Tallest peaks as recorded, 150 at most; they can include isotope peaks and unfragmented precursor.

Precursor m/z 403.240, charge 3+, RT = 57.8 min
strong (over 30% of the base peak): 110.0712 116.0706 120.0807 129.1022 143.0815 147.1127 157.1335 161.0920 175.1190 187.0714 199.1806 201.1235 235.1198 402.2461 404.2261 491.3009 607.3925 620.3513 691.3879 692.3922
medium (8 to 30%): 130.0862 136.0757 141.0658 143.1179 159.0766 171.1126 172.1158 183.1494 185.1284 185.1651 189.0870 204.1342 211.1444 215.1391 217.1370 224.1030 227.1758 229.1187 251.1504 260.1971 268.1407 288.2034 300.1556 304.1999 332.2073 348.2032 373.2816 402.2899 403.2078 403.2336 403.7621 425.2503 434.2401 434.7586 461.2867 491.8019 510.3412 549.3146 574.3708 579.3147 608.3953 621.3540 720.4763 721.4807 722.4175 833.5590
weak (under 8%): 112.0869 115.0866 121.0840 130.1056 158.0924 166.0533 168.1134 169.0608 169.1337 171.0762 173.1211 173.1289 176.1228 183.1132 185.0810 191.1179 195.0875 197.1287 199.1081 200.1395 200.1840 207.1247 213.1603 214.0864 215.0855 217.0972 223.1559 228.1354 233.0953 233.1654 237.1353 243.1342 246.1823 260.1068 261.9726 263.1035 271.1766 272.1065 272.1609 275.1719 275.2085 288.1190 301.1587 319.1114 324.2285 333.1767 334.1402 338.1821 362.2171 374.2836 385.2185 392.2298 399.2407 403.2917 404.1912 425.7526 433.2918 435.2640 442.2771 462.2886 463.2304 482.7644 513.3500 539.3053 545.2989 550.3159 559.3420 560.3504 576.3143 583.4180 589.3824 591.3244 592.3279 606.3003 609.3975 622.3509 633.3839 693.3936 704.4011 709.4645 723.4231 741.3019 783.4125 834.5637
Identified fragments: immonium H (110.0712) | y1-H2O (129.1022) | y1-NH3 (130.0862) | y1-H2O 13C (130.1056) | y1 (147.1127) | a2 (161.0920) | b2-H2O (171.0762) | b2 (189.0870) | y2 (260.1971) | TGE internal (288.1190) | GEI internal (300.1556) | GEI internal 13C (301.1587) | y5++ (304.1999) | ILP internal (324.2285) | LPH internal (348.2032) | y3 (373.2816) | y3 13C (374.2836) | ILPH internal (461.2867) | ILPH internal 13C (462.2886) | y4 (510.3412) | y5 (607.3925) | y5 13C (608.3953) | y5 13C2 (609.3975) | y6 (720.4763) | y6 13C (721.4807) | y7 (833.5590) | y7 13C (834.5637)
Peptide matches:
- STGEILPHLLK [confident]
Modified residues: none | Chemical formula: C55H94N14O16 | Theoretical neutral mass: 1206.6972 Da | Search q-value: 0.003 | Observed mass: 1206.698 Da

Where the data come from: The peptides come from proteins digested with trypsin. For these measurements the instrument was Orbitrap Exploris 480 and fragmentation was done by HCD.